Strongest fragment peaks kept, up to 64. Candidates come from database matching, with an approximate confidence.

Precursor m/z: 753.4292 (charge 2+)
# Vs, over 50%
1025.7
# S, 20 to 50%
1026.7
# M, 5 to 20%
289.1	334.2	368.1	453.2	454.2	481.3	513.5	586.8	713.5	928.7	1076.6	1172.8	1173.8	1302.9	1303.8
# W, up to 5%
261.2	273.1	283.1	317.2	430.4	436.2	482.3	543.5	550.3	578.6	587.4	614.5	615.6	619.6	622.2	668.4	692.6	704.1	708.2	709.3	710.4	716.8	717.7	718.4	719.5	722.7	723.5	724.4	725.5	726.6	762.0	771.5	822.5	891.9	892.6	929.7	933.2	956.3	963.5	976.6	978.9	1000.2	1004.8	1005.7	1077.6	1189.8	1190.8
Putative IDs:
* LGYFPWQALLLGK (99%)
Elemental formula: C76H112N16O16
Mass error: -0.2 ppm
Matched intensity: 68%
Bond coverage: 8 of 12
Order not fixed by the main ion series: L1-Y3, W6-Q7, G12-K13
Fragment matches:
430.4 → y4
543.5 → y5
614.5 → y6
928.7 → y8
1025.7 → y9
513.5 → y9^2+
1172.8 → y10
334.2 → b3
481.3 → b4
963.5 → b8
1076.6 → b9
1189.8 → b10
1302.9 → b11
725.5 → y7-NH3
453.2 → a4
550.3 → a5
482.3 → b4 isotope
615.6 → y6 isotope
929.7 → y8 isotope
1026.7 → y9 isotope
1077.6 → b9 isotope
1173.8 → y10 isotope
1190.8 → b10 isotope
1303.8 → b11 isotope

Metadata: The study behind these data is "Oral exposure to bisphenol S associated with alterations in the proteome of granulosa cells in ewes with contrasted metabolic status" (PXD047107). Organism: Ovis aries. Conditions of this sample: strain: Ile-de-France; material: granulosa cells from preovulatory follicles; fraction: gel band 1. enzyme=trypsin. Mass spectrometer used: LTQ Orbitrap Velos. Fragment tolerance: 0.5 m/z.